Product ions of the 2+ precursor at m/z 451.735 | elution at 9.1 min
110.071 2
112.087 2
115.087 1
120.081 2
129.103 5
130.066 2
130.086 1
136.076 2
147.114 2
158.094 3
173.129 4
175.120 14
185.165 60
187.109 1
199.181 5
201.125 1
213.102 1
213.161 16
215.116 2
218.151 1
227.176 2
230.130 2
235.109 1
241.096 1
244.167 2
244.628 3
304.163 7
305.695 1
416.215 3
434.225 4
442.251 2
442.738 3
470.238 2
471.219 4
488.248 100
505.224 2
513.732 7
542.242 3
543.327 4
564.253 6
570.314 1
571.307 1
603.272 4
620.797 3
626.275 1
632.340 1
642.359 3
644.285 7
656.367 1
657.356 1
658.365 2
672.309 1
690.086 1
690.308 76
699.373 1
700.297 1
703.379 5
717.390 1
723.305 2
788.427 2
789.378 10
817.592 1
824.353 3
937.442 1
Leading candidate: LVSDPSER (confidence 99%)
Mods: none
Share of listed intensity explained: 72%
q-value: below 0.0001
Residues whose order the peaks leave open: P5-S6
Fragment ions: {"R-17 immonium": 112.087, "y_1-17": 158.094, "y_1": 175.120, "a_2": 185.165, "internal VS": 187.109, "b_2": 213.161, "y_4^2": 244.628, "y_2": 304.163, "y_4-18": 470.238, "y_4-17": 471.219, "y_4": 488.248, "y_5": 603.272, "y_6": 690.308, "y_7": 789.378}

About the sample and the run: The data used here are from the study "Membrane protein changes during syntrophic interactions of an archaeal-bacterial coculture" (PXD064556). Species in the dataset: Nitratidesulfovibrio vulgaris str. Hildenborough and Methanococcus maripaludis S2. The sample: material: whole cells; medium: CCMA medium, anaerobic, 37 °C; time: stationary phase. The sample was digested using trypsin. MS instrument: Orbitrap Exploris 480 | fragmentation: HCD.